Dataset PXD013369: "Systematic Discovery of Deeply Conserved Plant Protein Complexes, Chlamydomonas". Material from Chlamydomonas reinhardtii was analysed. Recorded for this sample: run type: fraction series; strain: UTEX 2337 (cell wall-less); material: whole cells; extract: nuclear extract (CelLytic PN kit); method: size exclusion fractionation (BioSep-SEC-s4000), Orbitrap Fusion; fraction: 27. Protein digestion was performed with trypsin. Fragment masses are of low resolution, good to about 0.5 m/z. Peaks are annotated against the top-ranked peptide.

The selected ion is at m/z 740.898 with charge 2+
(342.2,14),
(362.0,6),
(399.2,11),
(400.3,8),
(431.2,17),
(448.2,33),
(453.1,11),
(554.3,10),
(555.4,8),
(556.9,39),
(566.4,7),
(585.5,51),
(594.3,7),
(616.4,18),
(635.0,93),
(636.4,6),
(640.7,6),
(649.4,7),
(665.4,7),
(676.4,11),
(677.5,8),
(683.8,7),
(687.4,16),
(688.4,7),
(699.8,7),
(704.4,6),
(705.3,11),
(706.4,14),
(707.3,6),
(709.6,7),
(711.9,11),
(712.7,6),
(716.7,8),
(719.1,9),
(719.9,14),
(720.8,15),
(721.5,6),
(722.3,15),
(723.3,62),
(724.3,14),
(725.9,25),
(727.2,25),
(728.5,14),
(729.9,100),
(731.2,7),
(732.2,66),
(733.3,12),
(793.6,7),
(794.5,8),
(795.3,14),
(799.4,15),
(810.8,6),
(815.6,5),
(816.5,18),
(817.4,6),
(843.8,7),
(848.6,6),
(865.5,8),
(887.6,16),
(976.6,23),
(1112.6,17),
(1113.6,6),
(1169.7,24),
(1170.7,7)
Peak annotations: {"y4": 431.2, "y7": 616.4, "y8": 687.4, "y9": 816.5, "y10": 887.6, "y12": 1112.6, "y12(2+)": 556.9, "y13": 1169.7, "y13(2+)": 585.5, "y14(2+)": 635.0, "b6": 594.3, "b7": 665.4, "b8": 794.5, "b9": 865.5, "y3-H2O": 342.2, "y9-NH3": 799.4, "b5-H2O": 448.2, "b9-NH3": 848.6, "a6": 566.4, "prec-H2O(2+)": 732.2, "y8 isotope": 688.4, "y9 isotope": 817.4, "y12 isotope": 1113.6, "y13 isotope": 1170.7}
Interpretation: VLVGPQAEAGGAAGQR, 0.99
Molecular formula: C62H105N21O21
Matched intensity: 48%
Bonds covered: 8 of 15
Protein's organism: Chlamydomonas reinhardtii